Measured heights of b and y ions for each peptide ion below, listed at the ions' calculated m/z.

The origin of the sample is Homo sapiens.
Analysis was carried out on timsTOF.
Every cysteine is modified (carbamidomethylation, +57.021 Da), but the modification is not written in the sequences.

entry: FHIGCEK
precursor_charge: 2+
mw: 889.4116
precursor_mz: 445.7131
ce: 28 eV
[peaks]
276.155 / 7007 (y2)
285.135 / 8101 (b2)
398.219 / 6787 (b3)
436.186 / 7007 (y3)
455.240 / 5620 (b4)
493.208 / 10000 (y4)
606.292 / 9561 (y5)
615.271 / 4817 (b5)
743.350 / 2700 (y6)
744.313 / 3940 (b6)

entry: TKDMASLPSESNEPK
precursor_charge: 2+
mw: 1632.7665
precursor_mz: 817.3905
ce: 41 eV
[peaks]
547.254 / 8730 (b5)
574.283 / 7935 (y5)
790.358 / 5874 (y7)
887.411 / 4602 (y8)
1087.527 / 10000 (y10)
1390.615 / 7461 (b13)

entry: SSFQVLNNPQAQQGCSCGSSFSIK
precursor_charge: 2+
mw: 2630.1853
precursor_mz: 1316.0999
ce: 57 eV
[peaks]
347.229 / 8618 (y3)
450.198 / 8828 (b4)
549.267 / 9468 (b5)
581.329 / 4680 (y5)
662.351 / 5425 (b6)
668.361 / 5850 (y6)
725.383 / 4468 (y7)
890.437 / 10000 (b8)
972.445 / 7446 (y9)
1186.585 / 8193 (b11)
1189.498 / 7129 (y11)
1317.556 / 4255 (y12)

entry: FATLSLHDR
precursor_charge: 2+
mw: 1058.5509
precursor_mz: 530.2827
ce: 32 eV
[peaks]
219.113 / 6196 (b2)
320.160 / 6992 (b3)
627.321 / 10000 (y5)
740.405 / 885 (y6)
841.453 / 3628 (y7)
912.490 / 7344 (y8)

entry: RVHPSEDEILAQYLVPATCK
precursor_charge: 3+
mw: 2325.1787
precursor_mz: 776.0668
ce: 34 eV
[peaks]
393.236 / 6162 (b3)
408.191 / 1517 (y3)
475.720 / 5400 (b8^2)
532.262 / 10000 (b9^2)
540.281 / 1652 (y9^2)
575.800 / 1741 (y10^2)
576.281 / 1697 (y5)
588.804 / 4197 (b10^2)
675.349 / 2769 (y6)
688.352 / 2455 (b12^2)
769.884 / 4197 (b13^2)
788.433 / 2455 (y7)
826.426 / 2188 (b14^2)
875.440 / 3528 (y15^2)
924.486 / 3303 (b16^2)
951.497 / 3660 (y8)
1063.517 / 3259 (b9)
1150.593 / 1205 (y10)
1247.638 / 1875 (b11)

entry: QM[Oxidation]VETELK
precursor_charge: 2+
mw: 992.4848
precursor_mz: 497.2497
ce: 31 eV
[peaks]
260.197 / 4050 (y2)
389.239 / 2532 (y3)
490.287 / 5635 (y4)
605.260 / 4873 (b5)
619.330 / 10000 (y5)
718.398 / 9053 (y6)
734.303 / 949 (b6)
847.387 / 5947 (b7)
865.434 / 2089 (y7)

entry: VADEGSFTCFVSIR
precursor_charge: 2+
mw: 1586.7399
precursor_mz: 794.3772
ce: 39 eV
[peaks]
286.140 / 4841 (b3)
288.203 / 4524 (y2)
375.235 / 7300 (y3)
415.182 / 7383 (b4)
472.204 / 4602 (b5)
474.303 / 5239 (y4)
559.236 / 5557 (b6)
621.372 / 4048 (y5)
706.304 / 1508 (b7)
781.403 / 5635 (y6)
807.352 / 3254 (b8)
882.450 / 8730 (y7)
967.383 / 3174 (b9)
1029.519 / 5479 (y8)
1114.451 / 873 (b10)
1116.551 / 3650 (y9)
1173.572 / 10000 (y10)
1302.615 / 1666 (y11)
1417.642 / 3015 (y12)
1488.679 / 3015 (y13)